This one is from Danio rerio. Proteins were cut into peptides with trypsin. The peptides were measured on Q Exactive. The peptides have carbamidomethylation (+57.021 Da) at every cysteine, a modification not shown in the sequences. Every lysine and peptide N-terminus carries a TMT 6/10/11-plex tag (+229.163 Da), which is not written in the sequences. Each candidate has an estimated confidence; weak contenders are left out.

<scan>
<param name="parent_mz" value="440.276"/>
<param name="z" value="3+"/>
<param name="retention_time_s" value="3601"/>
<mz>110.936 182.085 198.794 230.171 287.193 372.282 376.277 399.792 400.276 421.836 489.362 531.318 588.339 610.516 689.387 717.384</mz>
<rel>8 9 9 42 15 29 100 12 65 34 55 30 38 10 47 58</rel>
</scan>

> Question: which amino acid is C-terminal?
That is lysine (K).

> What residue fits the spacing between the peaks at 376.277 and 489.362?
A difference of 113.085 is observed; it matches leucine or isoleucine (L/I), residue mass 113.084.

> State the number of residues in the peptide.
It has 8 residues.

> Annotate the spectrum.
y_1 +K = 376.277, y_2 +I = 489.362, b_1 +G = 287.193, b_2 +L = 400.276, b_3 +M = 531.318, b_4 +G = 588.339, b_5 +E = 717.384, a_2 = 372.282, a_5 = 689.387, cleaved tag = 230.171

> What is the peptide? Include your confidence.
GLMGEIIK - almost certain, 99%

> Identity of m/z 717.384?
The ion b_5 gives the peak at m/z 717.384; it corresponds to the first 5 residues (GLMGE), charge 1+.

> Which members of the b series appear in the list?
b1, b2, b3, b4 and b5.